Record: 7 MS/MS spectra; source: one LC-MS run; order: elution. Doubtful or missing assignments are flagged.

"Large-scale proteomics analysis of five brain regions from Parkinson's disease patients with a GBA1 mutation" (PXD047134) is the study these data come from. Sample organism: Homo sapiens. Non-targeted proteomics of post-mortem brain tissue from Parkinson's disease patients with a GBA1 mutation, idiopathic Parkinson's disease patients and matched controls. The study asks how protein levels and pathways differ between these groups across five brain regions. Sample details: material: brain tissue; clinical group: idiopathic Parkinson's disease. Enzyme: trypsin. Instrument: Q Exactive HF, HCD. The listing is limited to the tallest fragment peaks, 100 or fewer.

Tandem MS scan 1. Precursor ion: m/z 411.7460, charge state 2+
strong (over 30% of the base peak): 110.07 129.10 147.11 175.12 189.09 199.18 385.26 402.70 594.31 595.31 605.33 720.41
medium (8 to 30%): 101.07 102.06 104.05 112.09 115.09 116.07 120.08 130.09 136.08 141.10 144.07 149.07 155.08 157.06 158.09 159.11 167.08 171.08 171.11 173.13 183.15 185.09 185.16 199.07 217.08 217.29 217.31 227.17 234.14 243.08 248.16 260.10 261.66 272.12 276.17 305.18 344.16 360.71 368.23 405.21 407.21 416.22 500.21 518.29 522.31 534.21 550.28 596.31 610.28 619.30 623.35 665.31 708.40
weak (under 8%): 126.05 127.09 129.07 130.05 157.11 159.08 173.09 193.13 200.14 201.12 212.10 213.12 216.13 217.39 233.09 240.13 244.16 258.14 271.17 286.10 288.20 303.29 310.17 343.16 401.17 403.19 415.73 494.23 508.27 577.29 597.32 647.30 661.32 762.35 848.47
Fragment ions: no ion series assigned
Candidate: no peptide assigned

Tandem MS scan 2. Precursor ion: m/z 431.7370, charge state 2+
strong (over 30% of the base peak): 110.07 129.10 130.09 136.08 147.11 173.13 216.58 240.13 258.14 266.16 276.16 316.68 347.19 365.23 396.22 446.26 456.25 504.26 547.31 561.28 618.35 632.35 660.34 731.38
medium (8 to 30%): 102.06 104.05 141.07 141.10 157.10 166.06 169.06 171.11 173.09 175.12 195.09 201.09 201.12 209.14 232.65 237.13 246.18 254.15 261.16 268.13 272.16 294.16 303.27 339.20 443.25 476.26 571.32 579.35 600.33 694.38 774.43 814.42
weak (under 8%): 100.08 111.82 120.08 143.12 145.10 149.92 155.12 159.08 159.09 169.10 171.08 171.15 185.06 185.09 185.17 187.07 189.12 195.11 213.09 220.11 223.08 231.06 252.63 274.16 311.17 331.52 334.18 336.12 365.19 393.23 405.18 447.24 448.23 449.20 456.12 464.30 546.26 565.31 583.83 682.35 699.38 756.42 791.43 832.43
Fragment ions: no ion series assigned
Candidate: no peptide assigned
Several fragments fit a peptide of similar m/z: EGVVHGVATVAEK [z=3] - y1 147.11, b2 187.07, y2 276.16, y3 347.19, y4 446.26, y5 547.31, y6 618.35, y8 774.43

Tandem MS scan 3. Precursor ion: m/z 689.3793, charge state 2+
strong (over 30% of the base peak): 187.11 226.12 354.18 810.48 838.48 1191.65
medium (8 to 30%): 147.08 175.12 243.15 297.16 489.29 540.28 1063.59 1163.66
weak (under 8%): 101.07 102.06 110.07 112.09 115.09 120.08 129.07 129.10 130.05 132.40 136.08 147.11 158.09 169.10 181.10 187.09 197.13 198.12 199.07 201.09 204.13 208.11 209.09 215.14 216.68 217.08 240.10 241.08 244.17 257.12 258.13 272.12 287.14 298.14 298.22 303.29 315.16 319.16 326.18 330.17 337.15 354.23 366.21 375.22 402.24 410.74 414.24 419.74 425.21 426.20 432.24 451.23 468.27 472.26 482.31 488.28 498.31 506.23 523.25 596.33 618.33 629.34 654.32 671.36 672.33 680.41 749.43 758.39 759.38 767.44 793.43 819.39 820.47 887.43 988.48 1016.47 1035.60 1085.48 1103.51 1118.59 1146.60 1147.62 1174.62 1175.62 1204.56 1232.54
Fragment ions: no ion series assigned
Candidate: unassigned

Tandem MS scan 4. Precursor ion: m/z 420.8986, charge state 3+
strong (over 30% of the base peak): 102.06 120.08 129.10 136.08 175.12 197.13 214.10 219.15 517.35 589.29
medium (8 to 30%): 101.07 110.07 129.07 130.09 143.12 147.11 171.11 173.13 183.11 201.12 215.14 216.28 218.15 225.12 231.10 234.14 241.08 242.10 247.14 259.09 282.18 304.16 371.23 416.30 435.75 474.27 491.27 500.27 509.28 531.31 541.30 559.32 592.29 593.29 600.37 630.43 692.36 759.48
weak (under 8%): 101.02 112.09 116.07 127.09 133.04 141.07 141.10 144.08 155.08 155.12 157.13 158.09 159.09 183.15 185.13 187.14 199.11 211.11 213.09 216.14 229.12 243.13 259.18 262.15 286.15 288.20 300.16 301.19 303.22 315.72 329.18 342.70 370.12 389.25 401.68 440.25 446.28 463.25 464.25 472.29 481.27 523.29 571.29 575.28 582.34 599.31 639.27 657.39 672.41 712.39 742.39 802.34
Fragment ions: [(175.12, "y1 +R"), (304.16, "y2 +E"), (474.27, "y4 +GL"), (589.29, "y5 +D"), (371.23, "b3 +KLE"), (559.32, "b5 +ST"), (158.09, "y1-17"), (286.15, "y2-18"), (571.29, "y5-18"), (440.25, "b4-18"), (541.30, "b5-18"), (531.31, "a5"), (102.06, "E immonium"), (112.09, "R-17 immonium")]
Candidate: KLESTLDGLER
Posterior probability: 0.90

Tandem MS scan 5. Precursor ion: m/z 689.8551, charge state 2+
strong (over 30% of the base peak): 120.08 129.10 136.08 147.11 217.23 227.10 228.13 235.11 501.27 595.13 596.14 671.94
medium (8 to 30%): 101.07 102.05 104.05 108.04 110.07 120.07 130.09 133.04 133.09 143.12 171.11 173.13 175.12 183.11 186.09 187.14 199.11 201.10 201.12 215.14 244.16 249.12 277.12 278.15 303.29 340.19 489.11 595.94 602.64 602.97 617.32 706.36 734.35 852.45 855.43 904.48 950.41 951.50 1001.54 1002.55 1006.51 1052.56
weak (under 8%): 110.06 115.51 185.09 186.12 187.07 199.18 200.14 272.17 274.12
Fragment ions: no ion series assigned
Candidate: no reliable match

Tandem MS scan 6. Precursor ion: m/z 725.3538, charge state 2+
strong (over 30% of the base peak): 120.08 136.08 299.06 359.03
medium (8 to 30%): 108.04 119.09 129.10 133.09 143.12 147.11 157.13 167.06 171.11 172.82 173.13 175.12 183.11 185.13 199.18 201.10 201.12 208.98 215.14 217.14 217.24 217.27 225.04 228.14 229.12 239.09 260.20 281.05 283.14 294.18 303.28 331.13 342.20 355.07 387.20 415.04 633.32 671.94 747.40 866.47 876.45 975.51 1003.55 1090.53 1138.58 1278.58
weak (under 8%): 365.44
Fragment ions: no ion series assigned
Candidate: none found

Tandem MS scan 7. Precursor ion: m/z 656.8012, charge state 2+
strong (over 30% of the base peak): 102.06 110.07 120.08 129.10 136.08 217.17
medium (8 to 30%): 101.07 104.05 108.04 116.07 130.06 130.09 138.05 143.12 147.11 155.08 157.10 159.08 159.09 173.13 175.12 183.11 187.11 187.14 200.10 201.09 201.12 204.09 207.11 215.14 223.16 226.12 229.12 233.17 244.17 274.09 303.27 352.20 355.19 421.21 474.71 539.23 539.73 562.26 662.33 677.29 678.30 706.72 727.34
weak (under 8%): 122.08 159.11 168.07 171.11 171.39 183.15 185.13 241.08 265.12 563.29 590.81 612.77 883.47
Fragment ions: no ion series assigned
Candidate: no peptide assigned